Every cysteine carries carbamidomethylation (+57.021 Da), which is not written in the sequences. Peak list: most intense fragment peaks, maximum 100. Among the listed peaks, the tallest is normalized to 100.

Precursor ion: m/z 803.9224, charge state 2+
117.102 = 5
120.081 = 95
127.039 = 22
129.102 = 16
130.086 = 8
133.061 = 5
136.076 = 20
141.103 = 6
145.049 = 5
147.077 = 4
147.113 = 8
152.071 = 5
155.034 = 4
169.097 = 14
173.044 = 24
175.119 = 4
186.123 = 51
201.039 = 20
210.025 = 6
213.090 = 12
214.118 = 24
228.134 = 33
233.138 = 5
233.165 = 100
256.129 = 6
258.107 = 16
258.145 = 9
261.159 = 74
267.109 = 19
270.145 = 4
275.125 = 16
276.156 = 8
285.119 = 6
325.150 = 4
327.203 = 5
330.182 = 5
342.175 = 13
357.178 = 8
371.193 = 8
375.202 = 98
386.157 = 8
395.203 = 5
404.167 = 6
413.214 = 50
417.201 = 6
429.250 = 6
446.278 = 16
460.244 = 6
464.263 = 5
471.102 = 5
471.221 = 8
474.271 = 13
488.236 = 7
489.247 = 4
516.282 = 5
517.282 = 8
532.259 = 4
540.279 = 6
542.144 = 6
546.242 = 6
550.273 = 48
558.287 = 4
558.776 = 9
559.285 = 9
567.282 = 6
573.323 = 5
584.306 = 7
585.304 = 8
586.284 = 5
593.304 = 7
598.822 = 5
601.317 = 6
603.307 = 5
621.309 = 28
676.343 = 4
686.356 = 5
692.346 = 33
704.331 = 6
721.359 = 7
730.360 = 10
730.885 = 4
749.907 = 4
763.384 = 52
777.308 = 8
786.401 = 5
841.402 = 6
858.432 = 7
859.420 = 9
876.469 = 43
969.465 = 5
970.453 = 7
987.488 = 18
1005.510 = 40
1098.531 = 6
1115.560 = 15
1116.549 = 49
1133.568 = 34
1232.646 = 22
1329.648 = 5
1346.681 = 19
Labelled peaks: 147.113 y1, 276.156 y2, 413.214 y3, 550.273 y4, 621.309 y5, 692.346 y6, 763.384 y7, 876.469 y8, 1005.510 y9, 1133.568 y10, 567.282 y10^2, 1232.646 y11, 1346.681 y12, 261.159 b2, 375.202 b3, 474.271 b4, 129.102 y1-H2O, 130.086 y1-NH3, 258.145 y2-H2O, 395.203 y3-H2O, 532.259 y4-H2O, 1115.560 y10-H2O, 1116.549 y10-NH3, 558.287 y10-H2O^2, 558.776 y10-NH3^2, 1329.648 y12-NH3, 585.304 b5-NH3, 233.165 a2, 446.278 a4, 186.123 int NV-CO, 214.118 int NV, 228.134 int LN, 258.107 int QE, 267.109 int HE, 275.125 int HH, 327.203 int LNV, 342.175 int NVQ, 357.178 int VQE, 371.193 int QEL, 386.157 int HHE-H2O, 404.167 int HHE, 417.201 int AAHH, 471.221 int NVQE, 120.081 imm. F
Candidates, best first:
1. FLNVQELAAAHHEK	99%
Mods: none | Formula: C72H111N21O21 | Calculated monoisotopic mass: 1605.8263 Da | Backbone bonds with an ion: 12 of 13 | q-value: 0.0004 | Neutral mass: 1605.830 Da | Order not shown by the fragments: F1-L2

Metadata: Digestion: trypsin. Spectra were acquired by HCD fragmentation; the instrument was Q Exactive HF.